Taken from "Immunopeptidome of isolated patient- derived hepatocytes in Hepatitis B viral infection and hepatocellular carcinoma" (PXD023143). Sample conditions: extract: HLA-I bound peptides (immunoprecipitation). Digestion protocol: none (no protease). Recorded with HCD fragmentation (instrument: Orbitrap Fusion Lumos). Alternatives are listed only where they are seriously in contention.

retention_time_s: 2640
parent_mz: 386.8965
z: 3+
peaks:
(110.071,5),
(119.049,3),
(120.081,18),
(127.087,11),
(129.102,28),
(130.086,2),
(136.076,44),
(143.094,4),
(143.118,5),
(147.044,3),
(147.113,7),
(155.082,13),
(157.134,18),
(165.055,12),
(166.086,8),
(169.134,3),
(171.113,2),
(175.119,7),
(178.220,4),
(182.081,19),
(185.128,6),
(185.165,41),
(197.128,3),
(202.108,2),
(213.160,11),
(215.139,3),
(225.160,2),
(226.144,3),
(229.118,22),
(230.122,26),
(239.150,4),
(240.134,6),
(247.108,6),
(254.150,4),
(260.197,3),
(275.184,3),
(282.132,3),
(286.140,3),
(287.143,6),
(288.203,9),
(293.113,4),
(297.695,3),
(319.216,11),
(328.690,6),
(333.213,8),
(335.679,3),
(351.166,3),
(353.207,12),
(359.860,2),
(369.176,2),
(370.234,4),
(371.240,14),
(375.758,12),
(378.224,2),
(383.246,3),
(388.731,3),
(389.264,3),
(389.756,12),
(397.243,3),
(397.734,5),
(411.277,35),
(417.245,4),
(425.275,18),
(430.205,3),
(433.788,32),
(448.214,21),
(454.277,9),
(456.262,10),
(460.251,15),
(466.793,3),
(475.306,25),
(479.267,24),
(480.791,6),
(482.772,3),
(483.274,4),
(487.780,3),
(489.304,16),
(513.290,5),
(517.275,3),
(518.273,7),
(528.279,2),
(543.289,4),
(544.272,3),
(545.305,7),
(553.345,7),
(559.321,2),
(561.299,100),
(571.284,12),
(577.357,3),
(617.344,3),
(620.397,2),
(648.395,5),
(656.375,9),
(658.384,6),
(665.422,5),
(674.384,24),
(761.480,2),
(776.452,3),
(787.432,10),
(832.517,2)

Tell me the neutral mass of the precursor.
1157.668 Da [(m/z − 1.00728) × 3].

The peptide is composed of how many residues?
Residues: 10.

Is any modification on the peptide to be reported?
No reportable modification.

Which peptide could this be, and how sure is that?
ALPRRALAQY
Chance of being right: 99%

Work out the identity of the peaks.
136.08  immonium Y
157.13  a2
182.08  y1
185.13  b2
293.11  y2-17
297.70  b5^2+
333.21  b6^2+
389.76  b7^2+
425.28  b8^2+
479.27  y8-17^2+
480.79  b9-17^2+
487.78  y8^2+
489.30  b9^2+
577.36  b5-17
648.40  b6-17
665.42  b6
761.48  b7-17
832.52  b8-17

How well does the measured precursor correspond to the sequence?
The m/z should be 386.8963 in theory, so the error is +0.6 ppm.

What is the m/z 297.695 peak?
The peak at m/z 297.695 comes from b5^2+, that is, the first 5 residues (ALPRR), charge 2+.

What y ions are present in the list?
y1 and y8.

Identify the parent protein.
Peroxisomal membrane protein 2 (PXMP2, Q9NR77), residues 16 to 25.